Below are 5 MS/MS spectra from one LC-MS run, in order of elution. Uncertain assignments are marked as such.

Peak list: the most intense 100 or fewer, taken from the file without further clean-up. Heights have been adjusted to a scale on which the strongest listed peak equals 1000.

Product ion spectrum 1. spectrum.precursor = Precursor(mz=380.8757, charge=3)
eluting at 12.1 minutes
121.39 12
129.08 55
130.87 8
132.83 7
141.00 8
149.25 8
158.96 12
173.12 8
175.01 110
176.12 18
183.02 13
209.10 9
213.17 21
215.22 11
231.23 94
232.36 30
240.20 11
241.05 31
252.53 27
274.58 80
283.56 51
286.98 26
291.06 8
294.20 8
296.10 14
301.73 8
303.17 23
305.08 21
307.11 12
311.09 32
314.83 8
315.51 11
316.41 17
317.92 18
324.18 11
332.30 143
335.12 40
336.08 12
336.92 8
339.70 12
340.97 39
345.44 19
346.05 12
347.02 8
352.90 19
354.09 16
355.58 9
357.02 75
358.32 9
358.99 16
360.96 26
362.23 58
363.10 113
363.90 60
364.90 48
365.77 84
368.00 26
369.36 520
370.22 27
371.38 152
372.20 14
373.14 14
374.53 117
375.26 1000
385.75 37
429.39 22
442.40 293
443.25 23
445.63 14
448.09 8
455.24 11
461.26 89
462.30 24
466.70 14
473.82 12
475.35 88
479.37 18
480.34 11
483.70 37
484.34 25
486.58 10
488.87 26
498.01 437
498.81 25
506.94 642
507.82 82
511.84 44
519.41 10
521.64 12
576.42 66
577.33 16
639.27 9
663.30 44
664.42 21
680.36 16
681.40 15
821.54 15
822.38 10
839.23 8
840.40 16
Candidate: KEIH(cam)DSAKR
Reliability: 75%
Other contenders: another sequence or form (confidence 25%)
Peaks accounted for:
  175.01 y1
  231.23 y4++
  303.17 y2
  340.97 b5++
  371.38 b3
  372.20 b3 13C
  374.53 y3
  375.26 prec-H2O+++
  385.75 y6++
  442.40 y7++
  461.26 y4
  462.30 y4 13C
  498.01 y8-H2O++
  506.94 y8++
  576.42 y5
  577.33 y5 13C

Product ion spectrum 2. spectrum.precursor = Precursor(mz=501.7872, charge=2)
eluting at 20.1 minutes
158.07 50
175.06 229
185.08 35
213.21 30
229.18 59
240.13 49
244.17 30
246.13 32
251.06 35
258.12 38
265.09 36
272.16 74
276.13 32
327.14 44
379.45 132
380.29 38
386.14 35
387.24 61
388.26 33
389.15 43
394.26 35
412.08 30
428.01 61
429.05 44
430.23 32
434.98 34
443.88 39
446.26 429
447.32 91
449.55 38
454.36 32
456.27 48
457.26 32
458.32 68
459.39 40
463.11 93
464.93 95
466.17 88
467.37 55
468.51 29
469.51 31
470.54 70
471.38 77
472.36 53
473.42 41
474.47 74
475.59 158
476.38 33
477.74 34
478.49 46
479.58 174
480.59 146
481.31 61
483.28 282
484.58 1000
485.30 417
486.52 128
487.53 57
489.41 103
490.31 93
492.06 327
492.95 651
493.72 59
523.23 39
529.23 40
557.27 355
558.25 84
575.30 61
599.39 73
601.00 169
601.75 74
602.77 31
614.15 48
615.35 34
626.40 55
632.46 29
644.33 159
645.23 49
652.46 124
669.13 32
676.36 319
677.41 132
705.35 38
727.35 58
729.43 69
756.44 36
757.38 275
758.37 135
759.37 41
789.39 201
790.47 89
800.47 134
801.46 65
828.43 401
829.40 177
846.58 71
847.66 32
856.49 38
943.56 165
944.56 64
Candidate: (cam)-RLTESLAR
Reliability: 60%
Other contenders: another sequence or form (confidence 40%)
Peaks accounted for:
  158.07 y1-NH3
  175.06 y1
  246.13 y2
  327.14 b2
  446.26 y4
  447.32 y4 13C
  492.95 prec-H2O++
  557.27 b4
  575.30 y5
  644.33 b5
  645.23 b5 13C
  676.36 y6
  677.41 y6 13C
  757.38 b6
  758.37 b6 13C
  789.39 y7
  790.47 y7 13C
  800.47 a7
  828.43 b7
  829.40 b7 13C

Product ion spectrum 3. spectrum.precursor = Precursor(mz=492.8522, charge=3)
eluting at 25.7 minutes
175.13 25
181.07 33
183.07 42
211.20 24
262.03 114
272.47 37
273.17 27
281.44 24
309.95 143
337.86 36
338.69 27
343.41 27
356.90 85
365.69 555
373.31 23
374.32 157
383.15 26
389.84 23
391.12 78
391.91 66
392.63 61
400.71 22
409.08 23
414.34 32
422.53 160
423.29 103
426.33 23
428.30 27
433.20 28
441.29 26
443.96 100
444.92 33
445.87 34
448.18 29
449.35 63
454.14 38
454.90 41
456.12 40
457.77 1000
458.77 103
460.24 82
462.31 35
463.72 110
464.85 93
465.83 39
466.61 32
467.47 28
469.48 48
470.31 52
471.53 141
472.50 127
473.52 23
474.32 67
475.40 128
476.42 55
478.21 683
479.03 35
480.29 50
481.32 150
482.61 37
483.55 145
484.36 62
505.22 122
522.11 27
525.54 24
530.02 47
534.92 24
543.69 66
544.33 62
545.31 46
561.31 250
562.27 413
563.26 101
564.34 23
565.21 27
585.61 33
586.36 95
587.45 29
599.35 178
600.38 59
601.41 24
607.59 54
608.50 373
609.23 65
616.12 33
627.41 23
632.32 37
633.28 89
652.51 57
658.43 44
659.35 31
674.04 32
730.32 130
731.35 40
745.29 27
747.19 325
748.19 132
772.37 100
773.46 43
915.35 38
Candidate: NM(ox)FLGDPAGNTDR and an iron(III) ion in place of three protons (+52.911 Da), position not fixed by the fragments
Reliability: 90%
Taxon: Mycobacterium tuberculosis
Peaks accounted for:
  175.13 y1
  262.03 b2
  365.69 y7++
  374.32 b6++
  409.08 b3
  422.53 b7++
  478.21 y9++
  505.22 y4
  561.31 b5-H2O
  562.27 y5
  563.26 y5 13C
  599.35 y11-H2O++
  608.50 y11++
  633.28 y6
  730.32 y7
  731.35 y7 13C
  747.19 b6
  748.19 b6 13C
  915.35 b8

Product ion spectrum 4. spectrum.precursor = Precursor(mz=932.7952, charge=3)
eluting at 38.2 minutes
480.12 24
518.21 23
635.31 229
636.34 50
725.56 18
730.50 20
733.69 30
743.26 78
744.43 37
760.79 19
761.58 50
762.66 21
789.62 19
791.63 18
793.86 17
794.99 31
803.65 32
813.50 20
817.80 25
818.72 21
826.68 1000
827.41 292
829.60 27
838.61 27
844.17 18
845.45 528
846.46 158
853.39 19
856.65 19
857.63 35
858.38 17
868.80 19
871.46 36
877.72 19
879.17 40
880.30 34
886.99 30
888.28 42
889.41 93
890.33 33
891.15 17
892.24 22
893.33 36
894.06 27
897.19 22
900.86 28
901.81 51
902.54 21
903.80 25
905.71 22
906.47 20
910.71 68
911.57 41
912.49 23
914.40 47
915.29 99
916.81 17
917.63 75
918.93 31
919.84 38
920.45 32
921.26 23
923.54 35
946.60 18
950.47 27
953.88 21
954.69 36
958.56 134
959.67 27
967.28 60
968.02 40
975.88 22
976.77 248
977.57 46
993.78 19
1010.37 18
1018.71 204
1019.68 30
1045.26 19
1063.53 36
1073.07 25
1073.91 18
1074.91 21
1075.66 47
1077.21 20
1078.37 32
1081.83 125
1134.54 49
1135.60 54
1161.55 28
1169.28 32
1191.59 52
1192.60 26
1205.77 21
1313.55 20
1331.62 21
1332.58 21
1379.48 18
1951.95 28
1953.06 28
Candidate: AFLQSTIGAGQSGLGDN(deam)GYIPIPDEFK
Reliability: 65%
Other contenders: AFLQSTIGAGQ(deam)SGLGDNGYIPIPDEFK (confidence 20%); another sequence or form (confidence 15%)
The doubt is over which residue is modified.
Taxon: Mycobacterium tuberculosis
Peaks accounted for (first sequence):
  635.31 y5
  636.34 y5 13C
  761.58 b7
  762.66 b7 13C
  827.41 y7-H2O
  838.61 b18++
  845.45 y7
  846.46 y7 13C
  871.46 b9-H2O
  889.41 b9
  890.33 b9 13C
  954.69 y18++
  958.56 y8
  959.67 y8 13C
  976.77 b20++
  1018.71 y20++
  1081.83 b22++
  1169.28 y23++
  1331.62 b14
  1332.58 b14 13C
  1951.95 b20
  1953.06 b20 13C

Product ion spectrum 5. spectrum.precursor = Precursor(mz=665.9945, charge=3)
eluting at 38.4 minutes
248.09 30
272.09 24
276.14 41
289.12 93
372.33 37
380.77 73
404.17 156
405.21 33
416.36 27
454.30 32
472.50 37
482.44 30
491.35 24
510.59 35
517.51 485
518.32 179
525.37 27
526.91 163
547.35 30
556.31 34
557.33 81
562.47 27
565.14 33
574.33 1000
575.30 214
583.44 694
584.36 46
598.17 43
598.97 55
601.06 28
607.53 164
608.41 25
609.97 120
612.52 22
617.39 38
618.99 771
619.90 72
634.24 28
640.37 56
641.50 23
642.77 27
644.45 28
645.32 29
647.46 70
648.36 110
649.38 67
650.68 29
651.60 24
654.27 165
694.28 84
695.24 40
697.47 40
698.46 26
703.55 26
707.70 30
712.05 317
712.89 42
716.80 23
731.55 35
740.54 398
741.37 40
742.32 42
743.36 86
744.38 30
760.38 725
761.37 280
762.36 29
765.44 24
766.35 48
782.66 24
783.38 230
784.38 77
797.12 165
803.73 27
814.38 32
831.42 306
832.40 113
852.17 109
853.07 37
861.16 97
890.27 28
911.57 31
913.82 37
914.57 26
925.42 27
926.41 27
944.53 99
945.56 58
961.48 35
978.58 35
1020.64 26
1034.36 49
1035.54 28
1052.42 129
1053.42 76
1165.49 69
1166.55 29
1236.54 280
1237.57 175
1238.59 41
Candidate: (cam)-FADSSFAPTALAWGLDNR
Reliability: 50%
Other contenders: another sequence or form (confidence 50%)
Peaks accounted for:
  276.14 b2
  289.12 y2
  404.17 y3
  405.21 y3 13C
  517.51 y4 or b10-H2O++
  526.91 b10++
  556.31 y5-H2O
  557.33 y5-NH3
  565.14 b5
  574.33 y5
  575.30 y5 13C
  583.44 b11++
  607.53 y11++
  609.97 b12-H2O++
  618.99 b12++
  694.28 b6-H2O
  695.24 b6-H2O 13C
  712.05 b13++
  740.54 b14++
  743.36 y6-NH3
  744.38 y6-NH3 13C
  760.38 y6
  761.37 y6 13C
  783.38 b7
  784.38 b7 13C
  797.12 b15++
  814.38 y7-NH3
  831.42 y7
  832.40 y7 13C
  861.16 y16++
  944.53 y8
  945.56 y8 13C
  1052.42 b10
  1053.42 b10 13C
  1165.49 b11
  1166.55 b11 13C
  1236.54 b12
  1237.57 b12 13C

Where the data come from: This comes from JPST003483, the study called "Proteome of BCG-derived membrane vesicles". Sample origin: Mycobacterium tuberculosis variant bovis BCG. Vesicle proteins (10 µg) separated by 12% SDS-PAGE, Coomassie stained, 4 gel pieces per lane excised, reduced, alkylated, trypsin in-gel digested; nanoLC-MS/MS on Orbitrap Velos Pro with Advance UHPLC. Sample conditions: strain: BCG; material: membrane vesicles; extract: SDS-PAGE in-gel tryptic digest. Protease: trypsin. Tandem mass spectra were obtained on LTQ Orbitrap Velos Pro. Fragments were measured at unit resolution, so match them within 0.5 m/z.